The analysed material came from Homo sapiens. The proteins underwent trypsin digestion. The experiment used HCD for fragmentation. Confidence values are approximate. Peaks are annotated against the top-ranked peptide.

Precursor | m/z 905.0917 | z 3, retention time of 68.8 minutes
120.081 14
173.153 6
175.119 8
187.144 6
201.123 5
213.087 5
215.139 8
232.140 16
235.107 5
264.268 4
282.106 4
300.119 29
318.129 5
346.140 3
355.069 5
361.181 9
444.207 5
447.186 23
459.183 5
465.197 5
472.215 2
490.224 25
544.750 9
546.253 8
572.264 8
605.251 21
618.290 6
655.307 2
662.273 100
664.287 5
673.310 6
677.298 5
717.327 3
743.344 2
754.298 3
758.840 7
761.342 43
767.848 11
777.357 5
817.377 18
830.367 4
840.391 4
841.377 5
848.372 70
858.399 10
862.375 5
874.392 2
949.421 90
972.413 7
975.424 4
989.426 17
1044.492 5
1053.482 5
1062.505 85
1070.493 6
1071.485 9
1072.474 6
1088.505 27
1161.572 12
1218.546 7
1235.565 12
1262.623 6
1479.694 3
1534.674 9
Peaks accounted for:
mz,ion
175.119,y1 +R
232.140,y2 +G
361.181,y3 +E
490.224,y4 +E
605.251,y5 +D
662.273,y6 +G
761.342,y7 +V
848.372,y8 +S
949.421,y9 +T
1062.505,y10 +I
1161.572,y11 +V
1262.623,y12 +T
1071.485,y20^2+
215.139,b2 +IT
444.207,b4 +NN[Deamidated]
572.264,b5 +Q
673.310,b6 +T
858.399,b8 +GQ
989.426,b9 +M
1088.505,b10 +V
1235.565,b11 +F
472.215,y4-H2O
830.367,y8-H2O
1044.492,y10-H2O
655.307,b6-H2O
840.391,b8-H2O
841.377,b8-NH3
972.413,b9-NH3
1070.493,b10-H2O
1218.546,b11-NH3
1534.674,b14-H2O
187.144,a2
201.123,internal TV
235.107,internal FS
300.119,internal SET-H2O
318.129,internal SET
459.183,internal TNN[Deamidated]Q
465.197,internal FSET
120.081,Imm-F
First choice: ITNN[Deamidated]QTGQMVFSETVITSVGDEEGR
Match probability: 50%
Competing matches: ITN[Deamidated]NQTGQMVFSETVITSVGDEEGR - 45%
Positional isomers that this scan does not fully resolve.
Protein's organism: Homo sapiens